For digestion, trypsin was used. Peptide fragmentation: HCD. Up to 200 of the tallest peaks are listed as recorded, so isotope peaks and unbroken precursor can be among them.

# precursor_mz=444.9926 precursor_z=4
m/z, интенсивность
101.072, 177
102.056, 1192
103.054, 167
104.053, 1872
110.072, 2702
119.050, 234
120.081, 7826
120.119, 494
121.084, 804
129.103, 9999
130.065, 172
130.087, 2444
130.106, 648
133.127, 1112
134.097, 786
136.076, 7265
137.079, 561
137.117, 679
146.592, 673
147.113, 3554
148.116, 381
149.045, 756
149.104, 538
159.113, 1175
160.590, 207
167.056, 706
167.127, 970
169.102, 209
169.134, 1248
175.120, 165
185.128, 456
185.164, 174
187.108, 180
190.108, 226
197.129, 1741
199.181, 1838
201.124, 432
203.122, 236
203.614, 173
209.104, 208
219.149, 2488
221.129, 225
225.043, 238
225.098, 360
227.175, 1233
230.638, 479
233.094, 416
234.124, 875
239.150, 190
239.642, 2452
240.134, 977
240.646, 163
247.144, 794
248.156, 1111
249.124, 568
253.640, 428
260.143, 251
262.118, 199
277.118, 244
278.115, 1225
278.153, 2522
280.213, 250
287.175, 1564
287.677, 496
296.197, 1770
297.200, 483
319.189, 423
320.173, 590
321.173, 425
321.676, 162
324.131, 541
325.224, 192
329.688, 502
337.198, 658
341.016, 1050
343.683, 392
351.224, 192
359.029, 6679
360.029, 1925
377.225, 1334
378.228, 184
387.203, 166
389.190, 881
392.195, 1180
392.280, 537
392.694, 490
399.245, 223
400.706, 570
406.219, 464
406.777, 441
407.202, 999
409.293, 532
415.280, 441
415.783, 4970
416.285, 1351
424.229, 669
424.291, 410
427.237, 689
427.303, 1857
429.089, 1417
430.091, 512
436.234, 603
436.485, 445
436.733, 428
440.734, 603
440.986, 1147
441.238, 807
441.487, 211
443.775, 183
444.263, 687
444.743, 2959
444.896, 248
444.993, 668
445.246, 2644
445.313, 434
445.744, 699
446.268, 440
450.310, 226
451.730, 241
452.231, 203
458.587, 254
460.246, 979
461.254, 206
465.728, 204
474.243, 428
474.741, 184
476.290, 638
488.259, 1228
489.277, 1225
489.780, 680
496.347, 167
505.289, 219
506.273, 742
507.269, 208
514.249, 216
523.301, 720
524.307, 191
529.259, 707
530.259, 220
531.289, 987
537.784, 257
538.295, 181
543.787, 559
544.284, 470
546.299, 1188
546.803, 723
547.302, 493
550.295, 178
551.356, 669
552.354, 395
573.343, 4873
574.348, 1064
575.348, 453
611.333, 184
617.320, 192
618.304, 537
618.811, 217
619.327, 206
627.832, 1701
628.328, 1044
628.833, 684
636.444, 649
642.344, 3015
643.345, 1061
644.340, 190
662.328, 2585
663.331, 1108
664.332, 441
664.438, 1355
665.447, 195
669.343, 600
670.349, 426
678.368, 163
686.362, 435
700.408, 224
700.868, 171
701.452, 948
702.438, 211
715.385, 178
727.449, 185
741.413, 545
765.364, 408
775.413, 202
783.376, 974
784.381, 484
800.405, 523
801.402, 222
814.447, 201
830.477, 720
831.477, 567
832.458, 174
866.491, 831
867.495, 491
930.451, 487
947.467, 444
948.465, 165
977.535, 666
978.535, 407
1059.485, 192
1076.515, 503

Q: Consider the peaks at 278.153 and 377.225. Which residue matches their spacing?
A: Peak-to-peak difference 99.072; matches valine (V), residue mass 99.068.

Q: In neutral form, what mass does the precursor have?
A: Take the m/z, subtract 1.00728, multiply what remains by 4, and you get 1775.941 Da.

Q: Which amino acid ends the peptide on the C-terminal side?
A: Lysine, i.e. K.

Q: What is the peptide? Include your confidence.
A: KAHSVYNFEKPVVMK
Estimated confidence: secure, 99%
Lower-ranked matches: -

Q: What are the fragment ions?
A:
ion	m/z
y_1 +K	147.113
y_2 +M	278.153
y_3 +V	377.225
y_4 +V	476.290
y_5 +P	573.343
y_5^2+	287.175
y_6^2+ +K	351.224
y_7 +E	830.477
y_8^2+ +F	489.277
y_9^2+ +N	546.299
y_10^2+ +Y	627.832
b_3 +KAH	337.198
b_3^2+	169.102
b_4 +S	424.229
b_5 +V	523.301
b_6 +Y	686.362
b_6^2+	343.683
b_7 +N	800.405
b_7^2+	400.706
b_8 +F	947.467
b_8^2+	474.243
b_9 +E	1076.515
b_12^2+ +KPV	700.868
y_1-H2O	129.103
y_1-NH3	130.087
y_2-H2O	260.143
y_9-NH3^2+	537.784
b_3-H2O	319.189
b_3-NH3	320.173
b_3-NH3^2+	160.590
b_4-H2O	406.219
b_4-NH3	407.202
b_4-H2O^2+	203.614
b_5-H2O	505.289
b_5-NH3	506.273
b_5-NH3^2+	253.640
b_7-NH3	783.376
b_7-NH3^2+	392.195
b_8-NH3	930.451
b_8-NH3^2+	465.728
b_9-NH3	1059.485
prec-NH3^4+	440.734
prec^4+	444.993
internal SV-CO	159.113
internal PV-CO	169.134
internal SV	187.108
internal PV	197.129
internal AH	209.104
internal HS	225.098
internal NF-CO	234.124
internal FE-CO	249.124
internal NF	262.118
internal FE	277.118
internal YN	278.115
internal PVV	296.197
internal KPV	325.224
internal KPVV	424.291
internal PVVM	427.237
imm(E)	102.056
imm(M)	104.053
imm(H)	110.072
imm(F)	120.081
imm(Y)	136.076
imm(F) M+1	121.084
y_1-H2O M+1	130.106
imm(Y) M+1	137.079
y_1 M+1	148.116
y_5^2+ M+1	287.677
internal PVV M+1	297.200
y_3 M+1	378.228
b_7-NH3^2+ M+1	392.694
prec-NH3^4+ M+1	440.986
prec-NH3^4+ M+2	441.238
prec-NH3^4+ M+3	441.487
b_8^2+ M+1	474.741
y_8^2+ M+1	489.780
b_5 M+1	524.307
y_9^2+ M+1	546.803
y_9^2+ M+2	547.302
y_5 M+1	574.348
y_5 M+2	575.348
y_10^2+ M+1	628.328
y_10^2+ M+2	628.833
b_7-NH3 M+1	784.381
b_7 M+1	801.402
y_7 M+1	831.477
b_8 M+1	948.465

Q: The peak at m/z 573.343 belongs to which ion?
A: m/z 573.343, ion y_5, the last 5 residues (PVVMK), charge 1+.

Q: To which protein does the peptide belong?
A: Origin recognition complex subunit 4 (ORC4, O43929), residues 360 to 374.

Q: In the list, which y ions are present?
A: y1, y2, y3, y4, y5, y6, y7, y8, y9 and y10.

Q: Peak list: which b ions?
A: b3, b4, b5, b6, b7, b8, b9 and b12.